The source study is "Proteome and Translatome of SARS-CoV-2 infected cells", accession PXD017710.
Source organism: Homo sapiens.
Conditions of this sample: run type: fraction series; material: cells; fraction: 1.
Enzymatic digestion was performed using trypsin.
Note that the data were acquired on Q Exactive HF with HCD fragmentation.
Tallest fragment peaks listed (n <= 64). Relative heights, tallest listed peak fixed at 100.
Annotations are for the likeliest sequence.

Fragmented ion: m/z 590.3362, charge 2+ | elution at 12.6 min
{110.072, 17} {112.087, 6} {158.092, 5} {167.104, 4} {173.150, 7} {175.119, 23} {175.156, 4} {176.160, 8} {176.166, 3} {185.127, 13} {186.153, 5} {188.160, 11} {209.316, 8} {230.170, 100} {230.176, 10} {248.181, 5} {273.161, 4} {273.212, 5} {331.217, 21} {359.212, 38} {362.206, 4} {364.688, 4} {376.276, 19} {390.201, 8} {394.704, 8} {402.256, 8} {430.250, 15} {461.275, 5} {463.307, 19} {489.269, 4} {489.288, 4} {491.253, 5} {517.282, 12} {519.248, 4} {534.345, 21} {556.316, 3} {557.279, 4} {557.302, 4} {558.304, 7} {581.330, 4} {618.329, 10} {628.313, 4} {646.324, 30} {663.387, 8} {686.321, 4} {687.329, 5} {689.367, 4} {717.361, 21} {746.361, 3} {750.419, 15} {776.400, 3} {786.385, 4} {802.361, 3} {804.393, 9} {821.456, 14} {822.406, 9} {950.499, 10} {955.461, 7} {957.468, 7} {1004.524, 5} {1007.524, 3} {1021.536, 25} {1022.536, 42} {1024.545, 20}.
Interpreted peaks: y1 at 376.276 | y2 at 463.307 | y3 at 534.345 | y4 at 663.387 | y5 at 750.419 | y6 at 821.456 | b1 at 359.212 | b2 at 430.250 | b3 at 517.282 | b4 at 646.324 | b5 at 717.361 | b6 at 804.393 | b4-H2O at 628.313 | b6-H2O at 786.385 | a1 at 331.217 | a2 at 402.256 | a3 at 489.288 | a4 at 618.329 | a5 at 689.367 | a6 at 776.400 | prec-H2O 2+ at 581.330 | tag ion at 230.170
Candidates:
* [+229.1629]-EASEASK[+229.1629] (99%)
Mods: a TMT 6/10/11-plex tag on the N-terminus and a TMT 6/10/11-plex tag on K7 | Calculated mass: 1178.6549 Da | Precursor error: +2.5 ppm | Backbone bonds with an ion: 6 of 6 | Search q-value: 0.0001 | Protein: La-related protein 7 (LARP7, Q4G0J3) | Species: Homo sapiens | Measured neutral mass: 1178.658 Da | Order not shown by the fragments: none